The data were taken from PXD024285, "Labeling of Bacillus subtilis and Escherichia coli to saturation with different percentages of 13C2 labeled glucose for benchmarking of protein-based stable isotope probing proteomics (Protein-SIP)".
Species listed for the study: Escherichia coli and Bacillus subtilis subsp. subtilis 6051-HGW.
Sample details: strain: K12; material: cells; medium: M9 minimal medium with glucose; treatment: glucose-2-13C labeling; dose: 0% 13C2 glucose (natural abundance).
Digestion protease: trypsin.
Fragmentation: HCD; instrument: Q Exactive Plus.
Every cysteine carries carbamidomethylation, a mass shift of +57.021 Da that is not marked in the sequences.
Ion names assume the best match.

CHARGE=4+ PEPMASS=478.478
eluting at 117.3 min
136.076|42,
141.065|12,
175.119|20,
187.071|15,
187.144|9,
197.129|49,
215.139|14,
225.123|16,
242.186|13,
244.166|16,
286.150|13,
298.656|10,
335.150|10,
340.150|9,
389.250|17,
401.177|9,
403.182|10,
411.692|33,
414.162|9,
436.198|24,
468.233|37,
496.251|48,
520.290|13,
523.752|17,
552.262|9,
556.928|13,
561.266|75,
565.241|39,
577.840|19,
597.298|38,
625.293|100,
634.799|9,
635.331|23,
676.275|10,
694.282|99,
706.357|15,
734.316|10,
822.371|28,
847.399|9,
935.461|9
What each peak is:
y1 175.119
internal-GE 187.071
a2 215.139
b2-H2O 225.123
internal-LK 242.186
internal-RE 286.150
y2 335.150
b3-H2O 340.150
internal-DRE 401.177
y6-NH3 2+ 403.182
y6 2+ 411.692
y3 436.198
y7 2+ 468.233
b4-H2O 496.251
y8-H2O 2+ 523.752
y9-H2O 2+ 552.262
y13 3+ 556.928
y9 2+ 561.266
y4 565.241
b5-H2O 625.293
y10 2+ 634.799
y5-H2O 676.275
y5 694.282
y6 822.371
b7 847.399
y7 935.461
Peptide candidates:
1. ELDREFGELKEETCR (0.99)
Modifications: only the fixed ones
Chemical formula: C79H127N23O30S
Matched intensity: 71%
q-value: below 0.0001
Organism: Escherichia coli
Precursor neutral mass: 1909.883 Da